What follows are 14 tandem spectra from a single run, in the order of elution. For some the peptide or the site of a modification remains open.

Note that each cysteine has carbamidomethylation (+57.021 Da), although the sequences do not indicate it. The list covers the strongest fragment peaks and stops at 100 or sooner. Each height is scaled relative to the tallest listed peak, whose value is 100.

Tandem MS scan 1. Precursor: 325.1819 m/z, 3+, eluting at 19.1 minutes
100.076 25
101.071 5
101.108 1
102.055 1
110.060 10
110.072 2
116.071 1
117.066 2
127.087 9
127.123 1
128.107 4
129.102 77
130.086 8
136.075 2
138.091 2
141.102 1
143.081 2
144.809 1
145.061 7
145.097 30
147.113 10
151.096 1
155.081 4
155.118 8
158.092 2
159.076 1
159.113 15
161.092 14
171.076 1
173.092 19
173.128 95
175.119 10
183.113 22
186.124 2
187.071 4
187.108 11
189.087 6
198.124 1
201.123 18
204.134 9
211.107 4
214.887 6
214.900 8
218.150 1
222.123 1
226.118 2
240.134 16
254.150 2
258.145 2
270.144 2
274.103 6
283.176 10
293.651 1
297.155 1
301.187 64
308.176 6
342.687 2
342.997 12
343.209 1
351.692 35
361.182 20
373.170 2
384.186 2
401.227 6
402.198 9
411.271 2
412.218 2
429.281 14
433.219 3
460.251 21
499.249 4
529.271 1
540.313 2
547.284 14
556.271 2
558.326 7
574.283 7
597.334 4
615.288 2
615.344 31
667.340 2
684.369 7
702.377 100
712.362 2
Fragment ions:
mz,ion
147.113,y(1) +K
204.134,y(2) +G
301.187,y(3) +P
151.096,y(3) 2+
429.281,y(4) +K
558.326,y(5) +E
615.344,y(6) +G
308.176,y(6) 2+
702.377,y(7) +S
351.692,y(7) 2+
401.227,y(8) 2+ +V
173.092,b(2) +AT
129.102,y(1)-H2O
130.086,y(1)-NH3
186.124,y(2)-H2O
187.108,y(2)-NH3
283.176,y(3)-H2O
411.271,y(4)-H2O
540.313,y(5)-H2O
597.334,y(6)-H2O
684.369,y(7)-H2O
342.687,y(7)-H2O 2+
155.081,b(2)-H2O
254.150,b(3)-H2O
145.097,a(2)
117.066,internal SG-CO
145.061,internal SG
159.076,internal GE-CO
173.128,internal TV-CO
183.113,internal TV-H2O
187.071,internal GE
201.123,internal TV
240.134,internal EK-H2O
258.145,internal EK
274.103,internal SGE
373.170,internal VSGE
402.198,internal SGEK
412.218,internal GEKP
101.108,Imm-K
102.055,Imm-E
Call: ATVSGEKPGK, probability 0.99

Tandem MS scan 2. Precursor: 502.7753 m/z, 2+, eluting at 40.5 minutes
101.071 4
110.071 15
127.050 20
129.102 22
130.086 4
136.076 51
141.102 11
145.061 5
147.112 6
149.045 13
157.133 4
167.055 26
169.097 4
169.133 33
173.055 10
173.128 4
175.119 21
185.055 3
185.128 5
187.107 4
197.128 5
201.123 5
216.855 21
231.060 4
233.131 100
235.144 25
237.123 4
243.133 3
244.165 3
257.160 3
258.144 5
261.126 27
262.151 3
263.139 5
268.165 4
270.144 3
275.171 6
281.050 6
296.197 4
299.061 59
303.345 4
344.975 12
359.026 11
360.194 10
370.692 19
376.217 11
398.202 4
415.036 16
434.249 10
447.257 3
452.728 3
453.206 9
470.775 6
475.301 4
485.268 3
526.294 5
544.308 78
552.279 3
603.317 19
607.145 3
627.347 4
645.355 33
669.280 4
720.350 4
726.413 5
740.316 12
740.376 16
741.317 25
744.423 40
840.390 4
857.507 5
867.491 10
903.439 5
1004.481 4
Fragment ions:
mz,ion
147.112,y(1) +K
275.171,y(2) +Q
376.217,y(3) +T
447.257,y(4) +A
544.308,y(5) +P
645.355,y(6) +T
744.423,y(7) +V
857.507,y(8) +I
261.126,b(2) +M(+15.99)I
360.194,b(3) +V
129.102,y(1)-H2O
130.086,y(1)-NH3
257.160,y(2)-H2O
258.144,y(2)-NH3
526.294,y(5)-H2O
627.347,y(6)-H2O
726.413,y(7)-H2O
197.128,b(2)-CH4SO
296.197,b(3)-CH4SO
233.131,a(2)
470.775,precursor-CH4SO 2+
270.144,internal TPA
398.202,internal PATQ
101.071,Imm-Q
Call: M(+15.99)IVTPATQK, probability 0.99

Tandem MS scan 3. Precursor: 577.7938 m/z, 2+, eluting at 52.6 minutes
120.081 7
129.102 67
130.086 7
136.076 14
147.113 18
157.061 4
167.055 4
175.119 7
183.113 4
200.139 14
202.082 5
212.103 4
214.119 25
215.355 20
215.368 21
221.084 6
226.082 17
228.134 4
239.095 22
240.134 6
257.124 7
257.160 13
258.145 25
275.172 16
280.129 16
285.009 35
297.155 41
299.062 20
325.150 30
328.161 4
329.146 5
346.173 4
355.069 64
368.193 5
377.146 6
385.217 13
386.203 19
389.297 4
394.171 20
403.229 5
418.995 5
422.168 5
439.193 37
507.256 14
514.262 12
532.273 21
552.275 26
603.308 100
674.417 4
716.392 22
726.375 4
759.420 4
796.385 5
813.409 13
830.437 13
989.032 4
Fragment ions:
mz,ion
147.113,y(1) +K
275.172,y(2) +Q
403.229,y(3) +Q
532.273,y(4) +E
603.308,y(5) +A
716.392,y(6) +I
830.437,y(7) +N
226.082,b(2) +(-17.03)-QN
325.150,b(3) +V
439.193,b(4) +N
552.275,b(5) +I
129.102,y(1)-H2O
130.086,y(1)-NH3
257.160,y(2)-H2O
258.145,y(2)-NH3
385.217,y(3)-H2O
386.203,y(3)-NH3
514.262,y(4)-H2O
813.409,y(7)-NH3
422.168,b(4)-NH3
297.155,a(3)
200.139,internal NI-CO
214.119,internal NV
228.134,internal NI
257.124,internal QQ
328.161,internal NVN
329.146,internal AEQ
Call: (-17.03)-QNVNIAEQQK, probability 0.99

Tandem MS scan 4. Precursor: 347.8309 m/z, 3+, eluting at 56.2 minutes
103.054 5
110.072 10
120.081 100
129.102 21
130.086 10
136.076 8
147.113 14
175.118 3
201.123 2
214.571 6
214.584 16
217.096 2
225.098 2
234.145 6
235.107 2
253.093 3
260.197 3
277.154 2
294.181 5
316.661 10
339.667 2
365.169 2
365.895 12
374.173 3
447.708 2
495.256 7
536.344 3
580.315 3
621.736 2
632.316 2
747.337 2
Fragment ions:
mz,ion
147.113,y(1) +K
294.181,y(2) +F
495.256,y(4) +SN
632.316,y(5) +H
316.661,y(5) 2+
747.337,y(6) +D
374.173,y(6) 2+
447.708,y(7) 2+ +F
129.102,y(1)-H2O
130.086,y(1)-NH3
277.154,y(2)-NH3
365.169,y(6)-H2O 2+
225.098,internal HS
253.093,internal DH
110.072,Imm-H
120.081,Imm-F
Call: FFDHSNFK, probability 0.99

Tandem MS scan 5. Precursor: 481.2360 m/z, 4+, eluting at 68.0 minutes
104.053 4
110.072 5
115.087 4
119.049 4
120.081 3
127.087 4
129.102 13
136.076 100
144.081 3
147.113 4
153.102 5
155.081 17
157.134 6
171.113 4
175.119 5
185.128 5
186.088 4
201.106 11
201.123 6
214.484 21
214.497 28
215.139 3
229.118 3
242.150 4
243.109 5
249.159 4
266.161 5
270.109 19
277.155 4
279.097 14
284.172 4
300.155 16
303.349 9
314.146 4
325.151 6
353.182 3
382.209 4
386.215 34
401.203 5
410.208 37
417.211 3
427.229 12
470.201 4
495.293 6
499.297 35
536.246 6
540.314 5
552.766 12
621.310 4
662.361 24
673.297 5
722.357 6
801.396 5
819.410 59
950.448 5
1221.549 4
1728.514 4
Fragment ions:
mz,ion
147.113,y(1) +K
284.172,y(2) +H
621.310,y(5) +EAH
722.357,y(6) +T
819.410,y(7) +P
410.208,y(7) 2+
950.448,y(8) +M
552.766,y(10) 2+ +GP
185.128,b(2) +LA
242.150,b(3) +G
427.229,b(5) +QG
540.314,b(6) +L
129.102,y(1)-H2O
266.161,y(2)-H2O
801.396,y(7)-H2O
401.203,y(7)-H2O 2+
353.182,b(4)-NH3
157.134,a(2)
127.087,internal GP-CO
155.081,internal GP
171.113,internal GL
186.088,internal GQ
243.109,internal GQG
249.159,internal LY-CO
270.109,internal DGP
277.155,internal LY
279.097,internal YD
314.146,internal AGQG
536.246,internal PTEAH
104.053,Imm-M
110.072,Imm-H
136.076,Imm-Y
Call: LAGQGLYDGPMPTEAHHK, probability 0.99

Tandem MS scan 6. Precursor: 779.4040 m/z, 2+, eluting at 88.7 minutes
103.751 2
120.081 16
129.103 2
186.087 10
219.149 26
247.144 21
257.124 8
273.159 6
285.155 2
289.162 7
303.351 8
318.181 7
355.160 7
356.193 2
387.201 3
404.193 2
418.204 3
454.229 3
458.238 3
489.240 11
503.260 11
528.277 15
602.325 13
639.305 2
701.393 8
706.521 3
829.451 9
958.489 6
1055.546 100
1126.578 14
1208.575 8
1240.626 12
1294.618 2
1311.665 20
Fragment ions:
mz,ion
289.162,y(2) +NR
418.204,y(3) +E
489.240,y(4) +A
602.325,y(5) +I
701.393,y(6) +V
829.451,y(7) +Q
958.489,y(8) +E
1055.546,y(9) +P
528.277,y(9) 2+
1126.578,y(10) +A
1240.626,y(11) +N
1311.665,y(12) +A
247.144,b(2) +FV
318.181,b(3) +A
503.260,b(5) +NA
219.149,a(2)
186.087,internal AN
257.124,internal ANA
285.155,internal VAN
355.160,internal PEQ
356.193,internal VANA
454.229,internal PEQV
120.081,Imm-F
Call: FVANAPEQVIAENR, probability 0.99

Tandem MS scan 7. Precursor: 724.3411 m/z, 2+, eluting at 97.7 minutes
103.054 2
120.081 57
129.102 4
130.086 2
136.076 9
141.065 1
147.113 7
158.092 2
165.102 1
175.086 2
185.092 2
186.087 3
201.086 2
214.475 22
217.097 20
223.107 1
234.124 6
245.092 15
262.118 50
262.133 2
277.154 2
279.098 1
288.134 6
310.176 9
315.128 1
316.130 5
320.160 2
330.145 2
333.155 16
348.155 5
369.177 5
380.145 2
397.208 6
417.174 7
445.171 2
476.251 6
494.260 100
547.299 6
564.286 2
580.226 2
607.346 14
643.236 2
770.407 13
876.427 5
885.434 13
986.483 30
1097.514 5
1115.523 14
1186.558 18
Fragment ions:
mz,ion
147.113,y(1) +K
310.176,y(2) +Y
397.208,y(3) +S
494.260,y(4) +P
607.346,y(5) +L
770.407,y(6) +Y
885.434,y(7) +D
986.483,y(8) +T
1115.523,y(9) +E
1186.558,y(10) +A
262.118,b(2) +FN
333.155,b(3) +A
129.102,y(1)-H2O
130.086,y(1)-NH3
476.251,y(4)-H2O
1097.514,y(9)-H2O
245.092,b(2)-NH3
316.130,b(3)-NH3
445.171,b(4)-NH3
234.124,a(2)
158.092,internal NA-CO
185.092,internal PS
186.087,internal NA
201.086,internal AE
277.154,internal YL
279.098,internal DY
315.128,internal NAE
330.145,internal PSY-H2O
348.155,internal PSY
380.145,internal TDY
120.081,Imm-F
136.076,Imm-Y
Call: FNAETDYLPSYK, probability 0.99

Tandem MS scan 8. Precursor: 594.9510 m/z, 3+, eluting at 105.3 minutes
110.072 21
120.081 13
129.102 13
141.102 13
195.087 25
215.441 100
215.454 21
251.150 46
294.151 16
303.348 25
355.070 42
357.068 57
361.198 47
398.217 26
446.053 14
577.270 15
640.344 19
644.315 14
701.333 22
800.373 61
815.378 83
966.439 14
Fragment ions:
mz,ion
361.198,y(2) +WR
294.151,y(4) 2+ +PE
644.315,y(5) +G
701.333,y(6) +G
815.378,y(7) +N
251.150,b(2) +IH
398.217,b(3) +F
640.344,b(5) +LE
800.373,b(6) +C
966.439,y(9)-NH3
110.072,Imm-H
120.081,Imm-F
Call: IHFLECPANGGPEWR, probability 0.99

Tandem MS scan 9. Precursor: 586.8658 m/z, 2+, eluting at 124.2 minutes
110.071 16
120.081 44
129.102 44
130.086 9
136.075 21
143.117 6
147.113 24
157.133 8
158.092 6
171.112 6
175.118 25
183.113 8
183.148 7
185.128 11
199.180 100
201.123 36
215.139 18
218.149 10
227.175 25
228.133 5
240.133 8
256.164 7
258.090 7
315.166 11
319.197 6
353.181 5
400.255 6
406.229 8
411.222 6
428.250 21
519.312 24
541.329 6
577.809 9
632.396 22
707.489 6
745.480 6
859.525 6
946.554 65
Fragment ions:
mz,ion
147.113,y(1) +K
218.149,y(2) +A
319.197,y(3) +T
406.229,y(4) +S
519.312,y(5) +L
632.396,y(6) +L
745.480,y(7) +L
859.525,y(8) +N
946.554,y(9) +S
227.175,b(2) +LI
428.250,b(4) +SN
541.329,b(5) +L
129.102,y(1)-H2O
130.086,y(1)-NH3
201.123,y(2)-NH3
411.222,b(4)-NH3
199.180,a(2)
400.255,a(4)
228.133,internal NL
315.166,internal ISN
Call: LISNLLLSTAK, probability 0.99

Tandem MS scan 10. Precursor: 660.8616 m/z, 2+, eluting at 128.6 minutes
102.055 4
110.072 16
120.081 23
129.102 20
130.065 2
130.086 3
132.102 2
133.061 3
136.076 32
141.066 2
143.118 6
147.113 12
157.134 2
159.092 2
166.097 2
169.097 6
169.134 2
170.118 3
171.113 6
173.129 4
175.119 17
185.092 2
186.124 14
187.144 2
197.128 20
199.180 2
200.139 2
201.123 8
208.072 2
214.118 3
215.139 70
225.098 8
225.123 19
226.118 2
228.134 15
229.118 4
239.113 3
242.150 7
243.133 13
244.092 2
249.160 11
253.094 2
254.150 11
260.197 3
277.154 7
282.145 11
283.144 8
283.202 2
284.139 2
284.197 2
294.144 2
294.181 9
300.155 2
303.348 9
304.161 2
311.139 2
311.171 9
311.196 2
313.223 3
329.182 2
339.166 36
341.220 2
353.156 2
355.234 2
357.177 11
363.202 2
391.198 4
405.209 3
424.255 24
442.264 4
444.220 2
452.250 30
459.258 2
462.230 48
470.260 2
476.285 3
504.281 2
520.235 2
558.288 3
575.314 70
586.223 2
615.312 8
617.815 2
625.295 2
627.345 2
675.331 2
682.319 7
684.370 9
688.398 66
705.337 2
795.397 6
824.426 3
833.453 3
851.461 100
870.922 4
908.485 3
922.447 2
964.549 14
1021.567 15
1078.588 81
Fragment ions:
mz,ion
175.119,y(1) +R
304.161,y(2) +E
405.209,y(3) +T
462.230,y(4) +G
575.314,y(5) +L
688.398,y(6) +I
851.461,y(7) +Y
964.549,y(8) +L
1021.567,y(9) +G
1078.588,y(10) +G
243.133,b(2) +EL
300.155,b(3) +G
357.177,b(4) +G
470.260,b(5) +L
444.220,y(4)-H2O
558.288,y(5)-NH3
833.453,y(7)-H2O
225.123,b(2)-H2O
282.145,b(3)-H2O
339.166,b(4)-H2O
452.250,b(5)-H2O
615.312,b(6)-H2O
102.055,a(1)
215.139,a(2)
329.182,a(4)
442.264,a(5)
143.118,internal LG-CO
171.113,internal LG
228.134,internal LGG
249.160,internal LY-CO
277.154,internal LY
284.197,internal ILG
341.220,internal LGGL
391.198,internal GGLY
136.076,Imm-Y
Call: ELGGLYILGTER, probability 0.55 / ELGGLYIIGTER, probability 0.45
The sequence fits with Ile and with Leu.

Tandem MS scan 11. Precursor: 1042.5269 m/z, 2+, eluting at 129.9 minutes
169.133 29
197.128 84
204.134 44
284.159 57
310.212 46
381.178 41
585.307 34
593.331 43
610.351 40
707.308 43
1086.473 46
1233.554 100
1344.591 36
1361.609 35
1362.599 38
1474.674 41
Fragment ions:
mz,ion
204.134,y(2) +GK
585.307,y(5) +FYA
1086.473,y(11)
1233.554,y(12) +F
1361.609,y(13) +Q
1474.674,y(14) +I
610.351,b(6)
1344.591,y(13)-NH3
381.178,b(4)-NH3
593.331,b(6)-NH3
169.133,internal PV-CO
197.128,internal PV
284.159,internal SPV
310.212,internal PVI
Call: VNSPVIIQFSNGGGEFYAGK, probability 0.90

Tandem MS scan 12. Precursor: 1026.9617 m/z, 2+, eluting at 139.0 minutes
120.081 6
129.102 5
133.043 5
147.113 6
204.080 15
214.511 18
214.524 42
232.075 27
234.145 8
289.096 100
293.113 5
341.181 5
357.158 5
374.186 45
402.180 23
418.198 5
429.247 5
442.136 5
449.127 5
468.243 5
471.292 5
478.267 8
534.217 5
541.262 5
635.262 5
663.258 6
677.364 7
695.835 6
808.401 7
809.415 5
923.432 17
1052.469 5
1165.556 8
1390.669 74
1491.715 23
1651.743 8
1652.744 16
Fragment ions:
mz,ion
147.113,y(1) +K
234.145,y(2) +S
478.267,y(4) +ML
677.364,y(6) +AQ
808.401,y(7) +M
923.432,y(8) +D
1052.469,y(9) +E
1165.556,y(10) +L
1390.669,y(12) +PQ
695.835,y(12) 2+
1491.715,y(13) +T
1651.743,y(14) +C
232.075,b(2) +CA
289.096,b(3) +G
402.180,b(4) +I
663.258,b(6) +CT
129.102,y(1)-H2O
133.043,a(1)
204.080,a(2)
374.186,a(4)
635.262,a(6)
468.243,internal PQLE
Call: CAGICTPQLEDMAQMLSK, probability 0.99

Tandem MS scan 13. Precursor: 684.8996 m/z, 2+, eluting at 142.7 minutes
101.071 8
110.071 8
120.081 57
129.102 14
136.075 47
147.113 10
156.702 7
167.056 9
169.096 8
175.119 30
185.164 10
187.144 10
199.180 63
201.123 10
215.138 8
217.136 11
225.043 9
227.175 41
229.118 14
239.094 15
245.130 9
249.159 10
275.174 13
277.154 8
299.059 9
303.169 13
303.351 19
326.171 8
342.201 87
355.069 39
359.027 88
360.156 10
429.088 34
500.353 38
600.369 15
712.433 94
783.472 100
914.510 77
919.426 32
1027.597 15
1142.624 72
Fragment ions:
mz,ion
175.119,y(1) +R
500.353,y(4) +IIV
712.433,y(6) +PD
783.472,y(7) +A
914.510,y(8) +M
1027.597,y(9) +L
1142.624,y(10) +D
227.175,b(2) +LL
342.201,b(3) +D
199.180,a(2)
169.096,internal AP
201.123,internal LD-CO
217.136,internal LM-CO
229.118,internal LD
245.130,internal LM
326.171,internal PDI
360.156,internal DLM
Call: LLDLMAPDIIVR, probability 0.99

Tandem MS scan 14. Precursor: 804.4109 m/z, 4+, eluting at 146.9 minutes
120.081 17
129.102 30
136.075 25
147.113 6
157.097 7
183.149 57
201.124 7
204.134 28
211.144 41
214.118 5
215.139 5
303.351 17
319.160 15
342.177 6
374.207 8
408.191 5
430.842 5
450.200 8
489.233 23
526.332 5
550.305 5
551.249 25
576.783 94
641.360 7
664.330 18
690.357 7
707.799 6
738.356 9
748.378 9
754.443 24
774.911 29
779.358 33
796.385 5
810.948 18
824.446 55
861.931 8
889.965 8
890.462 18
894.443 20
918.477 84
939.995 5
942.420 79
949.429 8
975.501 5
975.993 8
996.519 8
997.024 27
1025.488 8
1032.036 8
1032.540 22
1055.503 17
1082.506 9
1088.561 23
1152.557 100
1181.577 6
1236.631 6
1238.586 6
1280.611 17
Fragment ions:
mz,ion
147.113,y(1) +K
204.134,y(2) +G
319.160,y(3) +D
450.200,y(4) +M
551.249,y(5) +T
664.330,y(6) +L
779.358,y(7) +D
942.420,y(8) +Y
1055.503,y(9) +L
1152.557,y(10) +P
576.783,y(10) 2+
1280.611,y(12) +GA
526.332,b(5)
641.360,b(6) +D
754.443,b(7) +I
774.911,b(15) 2+
824.446,b(16) 2+ +V
889.965,b(17) 2+ +M
918.477,b(18) 2+ +G
996.519,b(20) 2+ +VG
1032.036,b(21) 2+ +A
129.102,y(1)-H2O
157.097,internal GV
183.149,internal IP-CO
211.144,internal IP
214.118,internal GVG
215.139,internal LT
374.207,internal PLY
489.233,internal PLYD
120.081,Imm-F
136.075,Imm-Y
Call: LKNAVDIPGFDHALGVMGVGAPLYDLTMDGK, probability 0.99

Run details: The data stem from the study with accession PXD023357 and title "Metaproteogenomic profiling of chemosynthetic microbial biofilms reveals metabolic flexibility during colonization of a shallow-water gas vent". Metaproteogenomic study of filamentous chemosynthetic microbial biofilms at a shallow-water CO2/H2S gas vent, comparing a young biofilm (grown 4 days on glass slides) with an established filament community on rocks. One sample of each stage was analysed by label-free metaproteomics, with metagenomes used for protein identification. Sample details: organism: microbial mat metagenome (Epsilon- and Gammaproteobacteria); material: filamentous microbial biofilm; setting: shallow-water marine gas vent, about 3 m depth; extract: total protein, Laemmli buffer and urea, in-gel trypsin digest; method: label-free nanoLC-MS/MS, C18, Q Exactive HF, data-dependent acquisition. The proteins underwent trypsin digestion.